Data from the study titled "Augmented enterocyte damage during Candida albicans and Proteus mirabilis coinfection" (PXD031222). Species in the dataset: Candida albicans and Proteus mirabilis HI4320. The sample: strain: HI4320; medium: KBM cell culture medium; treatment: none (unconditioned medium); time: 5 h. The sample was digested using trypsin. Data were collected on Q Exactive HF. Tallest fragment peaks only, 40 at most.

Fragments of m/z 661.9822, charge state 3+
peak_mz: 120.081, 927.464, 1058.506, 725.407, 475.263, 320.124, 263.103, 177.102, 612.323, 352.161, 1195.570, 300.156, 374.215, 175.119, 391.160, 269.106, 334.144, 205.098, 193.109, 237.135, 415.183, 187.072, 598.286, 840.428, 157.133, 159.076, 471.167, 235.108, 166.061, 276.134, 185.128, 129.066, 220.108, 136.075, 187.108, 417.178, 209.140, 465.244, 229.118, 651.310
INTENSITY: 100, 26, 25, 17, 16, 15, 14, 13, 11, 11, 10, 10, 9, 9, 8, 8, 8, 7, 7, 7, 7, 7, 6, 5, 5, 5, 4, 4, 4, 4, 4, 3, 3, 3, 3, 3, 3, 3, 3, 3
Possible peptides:
1. AGFDAIDVHMSDLHTAQR, near certain, 99%
Theoretical neutral mass: 1982.9269 Da; Mass error: -1.1 ppm; Backbone bonds with an ion: 12 of 17; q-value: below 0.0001; Protein: Phosphoribosylformylglycinamidine synthase (purL, B4EZW3); Species: Proteus mirabilis; Neutral mass: 1982.925 Da
Fragment matches:
mz,ion
120.081,immonium F
927.464,y8
1058.506,y9
725.407,y6
475.263,y4
320.124,GFD internal
263.103,FD internal
177.102,GF-CO internal
612.323,y5
352.161,DVH internal
1195.570,y10
300.156,DAI internal
374.215,y3
175.119,y1
391.160,b4
269.106,HM internal
205.098,GF internal
237.135,VH internal
415.183,DAID internal
187.072,DA internal
598.286,y10++
840.428,y7
157.133,AI-CO internal
159.076,DA-CO internal
471.167,HMSD internal
235.108,FD-CO internal
276.134,b3
185.128,AI internal
129.066,b2
209.140,VH-CO internal
465.244,IDVH internal
229.118,ID internal